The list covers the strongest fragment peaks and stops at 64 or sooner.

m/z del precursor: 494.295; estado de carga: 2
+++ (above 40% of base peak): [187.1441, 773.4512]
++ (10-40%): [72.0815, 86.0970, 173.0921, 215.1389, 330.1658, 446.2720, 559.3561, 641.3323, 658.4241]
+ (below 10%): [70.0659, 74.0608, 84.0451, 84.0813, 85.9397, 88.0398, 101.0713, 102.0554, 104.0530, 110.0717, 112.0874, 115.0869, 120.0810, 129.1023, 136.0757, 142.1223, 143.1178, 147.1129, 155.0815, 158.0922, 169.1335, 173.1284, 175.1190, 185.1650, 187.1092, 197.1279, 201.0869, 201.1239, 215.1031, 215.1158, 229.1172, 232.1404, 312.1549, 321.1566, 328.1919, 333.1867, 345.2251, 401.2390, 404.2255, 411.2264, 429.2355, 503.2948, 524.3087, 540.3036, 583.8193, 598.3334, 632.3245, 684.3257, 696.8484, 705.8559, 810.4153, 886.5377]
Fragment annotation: 175.1190 (y1 +R), 232.1404 (y2 +G), 345.2251 (y3 +I), 446.2720 (y4 +T), 559.3561 (y5 +I), 658.4241 (y6 +V), 773.4512 (y7 +D), 886.5377 (y8 +L), 215.1389 (b2 +TL), 330.1658 (b3 +D), 429.2355 (b4 +V), 158.0922 (y1-NH3), 215.1158 (y2-NH3), 197.1279 (b2-H2O), 312.1549 (b3-H2O), 411.2264 (b4-H2O), 524.3087 (b5-H2O), 74.0608 (a1), 187.1441 (a2), 401.2390 (a4), 187.1092 (internal DV-CO), 201.1239 (internal LD-CO), 215.1031 (internal DV), 229.1172 (internal LD), 72.0815 (imm(V)), 86.0970 (imm(L/I)), 88.0398 (imm(D)), 112.0874 (imm(R-NH3))
Leading candidate: TLDVITIGR
Estimated confidence: 0.99
PTMs: none
Formula: C43H78N12O14
Theoretical neutral mass: 986.5760 Da
Bonds covered: 8 of 8
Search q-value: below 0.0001
Protein: 5-dehydro-2-deoxygluconokinase (Pden_1676, A1B2M9)
Residues: 4-12
Species: Paracoccus denitrificans
Order not shown by the fragments: none

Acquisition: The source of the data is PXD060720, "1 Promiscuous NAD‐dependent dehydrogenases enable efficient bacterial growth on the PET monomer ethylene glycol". The specimen is from Paracoccus denitrificans SD1. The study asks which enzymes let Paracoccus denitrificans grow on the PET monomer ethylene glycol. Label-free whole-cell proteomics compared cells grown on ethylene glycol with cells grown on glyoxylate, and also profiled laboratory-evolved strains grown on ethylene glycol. Sample conditions: material: cells. Digestion was done with trypsin. Instrument: Orbitrap Exploris 480 (fragmentation by HCD).